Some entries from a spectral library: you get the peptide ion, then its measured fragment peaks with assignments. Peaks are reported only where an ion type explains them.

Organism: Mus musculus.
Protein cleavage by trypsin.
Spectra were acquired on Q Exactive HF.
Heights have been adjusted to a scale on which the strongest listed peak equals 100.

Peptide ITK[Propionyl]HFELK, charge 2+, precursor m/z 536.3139
84.045 [6.3] "imm(E-H2O)", 84.081 [44.7] "imm(K-NH3)", 86.097 [100.0] "imm(L/I)", 110.071 [25.1] "imm(H)",
120.081 [6.8] "imm(F)", 129.102 [36.9] "y1-H2O", 130.086 [20.9] "y1-NH3", 147.113 [27.1] "y1",
187.145 [21.0] "a2", 215.139 [10.4] "b2", 260.198 [24.4] "y2", 285.133 [8.0] "int. HF",
322.187 [7.1] "int. K[Propionyl]H", 371.231 [6.9] "y3-H2O", 381.248 [9.8] "b3-H2O", 396.165 [9.0] "int. HFE-H2O",
414.175 [8.7] "int. HFE", 423.236 [7.0] "int. TK[Propionyl]H", 429.250 [9.5] "y6(2+)", 479.771 [21.1] "y7(2+)",
673.369 [25.9] "y5", 812.428 [15.0] "b6", 857.482 [10.9] "y6", 958.529 [12.4] "y7"
Estimated confidence: 90%

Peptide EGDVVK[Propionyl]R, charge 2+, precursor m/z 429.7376
72.081 [80.6] "imm(V)", 84.045 [14.3] "imm(E-H2O)", 88.040 [11.4] "imm(D)", 102.055 [8.4] "a1",
169.061 [15.6] "b2-H2O", 175.119 [34.2] "y1", 279.192 [3.4] "y4(2+)", 284.088 [15.7] "b3-H2O",
284.196 [3.6] "int. VK[Propionyl]", 302.097 [5.0] "b3", 342.214 [11.3] "y2-NH3", 359.239 [69.2] "y2",
383.155 [5.9] "b4-H2O", 441.279 [3.4] "y3-NH3", 458.308 [100.0] "y3", 557.377 [15.1] "y4",
672.396 [2.5] "y5"
Estimated confidence: 90%